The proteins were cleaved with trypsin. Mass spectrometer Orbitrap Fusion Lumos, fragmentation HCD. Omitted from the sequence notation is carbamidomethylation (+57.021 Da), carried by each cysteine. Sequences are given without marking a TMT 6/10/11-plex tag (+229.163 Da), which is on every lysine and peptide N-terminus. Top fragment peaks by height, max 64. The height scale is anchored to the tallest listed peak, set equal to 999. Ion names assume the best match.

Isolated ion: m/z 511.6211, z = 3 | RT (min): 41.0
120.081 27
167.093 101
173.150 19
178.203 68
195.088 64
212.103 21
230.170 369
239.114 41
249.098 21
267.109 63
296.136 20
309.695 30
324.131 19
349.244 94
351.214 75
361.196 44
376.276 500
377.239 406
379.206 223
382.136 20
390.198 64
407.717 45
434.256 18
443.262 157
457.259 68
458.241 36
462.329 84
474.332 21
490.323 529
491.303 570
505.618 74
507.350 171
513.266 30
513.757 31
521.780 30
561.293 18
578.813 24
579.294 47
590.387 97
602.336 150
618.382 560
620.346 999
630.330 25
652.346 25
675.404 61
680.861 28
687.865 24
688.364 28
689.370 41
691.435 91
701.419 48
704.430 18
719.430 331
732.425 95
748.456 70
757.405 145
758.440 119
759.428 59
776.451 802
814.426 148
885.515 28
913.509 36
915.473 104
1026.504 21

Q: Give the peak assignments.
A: 120.081 F immonium | 167.093 int. GH-CO | 195.088 int. GH | 230.170 tag ion | 239.114 int. HE-CO | 249.098 int. HE-H2O | 267.109 int. HE | 296.136 int. TGH | 324.131 int. GHE | 349.244 a1 | 376.276 y1 | 377.239 b1 | 379.206 y4(2+) | 382.136 int. HED | 407.717 y5(2+) | 457.259 b6(2+) | 458.241 y6(2+) | 462.329 a2 | 490.323 b2 | 491.303 y2 | 505.618 precursor-H2O(3+) | 513.266 b7-NH3(2+) | 513.757 y7-NH3(2+) | 521.780 b7(2+) | 578.813 y8(2+) | 579.294 b8(2+) | 590.387 a3 | 602.336 y3-H2O | 618.382 b3 | 620.346 y3 | 691.435 a4 | 701.419 b4-H2O | 719.430 b4 | 748.456 a5 | 757.405 y4 | 758.440 b5-H2O | 759.428 b5-NH3 | 776.451 b5 | 814.426 y5 | 885.515 a6 | 913.509 b6 | 915.473 y6 | 1026.504 y7-NH3

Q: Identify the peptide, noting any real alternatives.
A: FLQTGHEDK
Conf.: near certain
Next best: none found

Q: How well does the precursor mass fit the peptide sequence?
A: Compared with the calculated m/z (511.6206), the error amounts to +0.9 ppm.